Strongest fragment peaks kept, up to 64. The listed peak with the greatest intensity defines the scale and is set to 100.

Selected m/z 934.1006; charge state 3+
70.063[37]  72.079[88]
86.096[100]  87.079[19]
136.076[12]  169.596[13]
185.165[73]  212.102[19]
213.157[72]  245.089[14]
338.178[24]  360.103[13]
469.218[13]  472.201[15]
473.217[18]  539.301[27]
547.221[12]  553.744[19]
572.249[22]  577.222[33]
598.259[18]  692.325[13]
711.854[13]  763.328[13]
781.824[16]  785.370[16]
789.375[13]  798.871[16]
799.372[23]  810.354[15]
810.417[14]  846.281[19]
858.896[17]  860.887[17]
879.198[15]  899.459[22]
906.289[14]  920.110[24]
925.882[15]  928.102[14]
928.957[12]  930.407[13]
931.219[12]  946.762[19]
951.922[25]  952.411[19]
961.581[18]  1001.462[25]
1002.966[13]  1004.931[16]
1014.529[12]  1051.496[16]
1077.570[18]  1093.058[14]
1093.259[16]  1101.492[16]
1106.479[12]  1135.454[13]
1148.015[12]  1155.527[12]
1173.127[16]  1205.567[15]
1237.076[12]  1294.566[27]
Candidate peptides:
#1 VLDEDGAVVGEVPDIDDETLVEMYR with a sodium ion in place of a proton (+21.982 Da); the site is not settled: probable
Source protein: 2-oxo acid dehydrogenase (pdhA1, I3R8Q6)
Species: Haloferax mediterranei
Observed mass: 2799.280 Da
Matched peaks: imm L/I at 86.096 | imm V at 72.079 | a2 at 185.165 | b2 at 213.157 | imm P at 70.063 | y23(2+) at 1294.566 | y16(2+) at 951.922 | y17(2+) at 1001.462 | y2 at 338.178 | b8 at 799.372 | b5 at 572.249 | y4 at 598.259 | b12 at 1205.567 | prec-H2O(3+) at 928.102 | y6 at 810.417 | y2(2+) at 169.596 | y3 at 469.218 | y13-H2O(2+) at 789.375 | int. DED at 360.103 | y11(2+) at 692.325 | b11 at 1106.479 | y22(2+) at 1237.076 | imm Y at 136.076 | y9 at 1155.527

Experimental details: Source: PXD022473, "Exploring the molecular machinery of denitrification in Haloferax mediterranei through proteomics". Species sampled: Haloferax mediterranei ATCC 33500. Recorded for this sample: strain: R-4 (ATCC 33500); material: membrane fraction (detergent micelles); genotype: wild type; treatment: anaerobic with 50 mM nitrate (denitrifying); time: 6 days anaerobic incubation; medium: 20% salt water with 0.5% yeast extract; extract: Triton X-100 solubilised membrane proteins; method: reversed-phase peptide LC, positive ESI QTOF, Auto MS/MS. Proteins were subjected to digestion with trypsin. The spectra were recorded with CID fragmentation.